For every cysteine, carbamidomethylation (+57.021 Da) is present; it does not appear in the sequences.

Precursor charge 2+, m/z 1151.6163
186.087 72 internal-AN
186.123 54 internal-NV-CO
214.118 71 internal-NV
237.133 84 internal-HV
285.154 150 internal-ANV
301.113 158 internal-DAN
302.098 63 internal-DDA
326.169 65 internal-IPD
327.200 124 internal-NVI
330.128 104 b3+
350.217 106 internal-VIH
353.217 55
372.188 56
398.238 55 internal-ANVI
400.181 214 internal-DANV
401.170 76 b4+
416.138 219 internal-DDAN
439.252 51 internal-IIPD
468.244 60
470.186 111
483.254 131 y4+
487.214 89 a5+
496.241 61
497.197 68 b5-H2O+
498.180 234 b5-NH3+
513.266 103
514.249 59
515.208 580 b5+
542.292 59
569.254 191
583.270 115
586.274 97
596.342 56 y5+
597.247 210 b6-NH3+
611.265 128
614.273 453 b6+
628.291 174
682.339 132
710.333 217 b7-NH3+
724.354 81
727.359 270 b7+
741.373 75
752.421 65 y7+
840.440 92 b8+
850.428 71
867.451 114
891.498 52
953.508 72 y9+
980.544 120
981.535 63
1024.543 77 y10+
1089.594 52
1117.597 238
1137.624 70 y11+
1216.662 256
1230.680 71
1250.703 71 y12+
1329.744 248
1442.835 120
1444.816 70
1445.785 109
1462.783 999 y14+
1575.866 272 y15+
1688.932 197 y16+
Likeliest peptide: VDDANVIIPDILASNGVIHVID, 99%
Modified residues: none; Molecular formula: C102H168N26O34; Monoisotopic mass: 2301.2216 Da; Intensity explained: 65%; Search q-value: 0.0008; Order not shown by the fragments: V1-D3, P9-D10, S14-N15, G16-V17, H19-D22

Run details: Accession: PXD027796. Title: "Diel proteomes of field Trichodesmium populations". Recorded for this sample: organism: Trichodesmium; material: colonies of mixed morphology; setting: open ocean surface, subtropical Atlantic; extract: SDS protein extract, tryptic digest. Protein cleavage by trypsin. Instrument for these spectra: Q Exactive HF.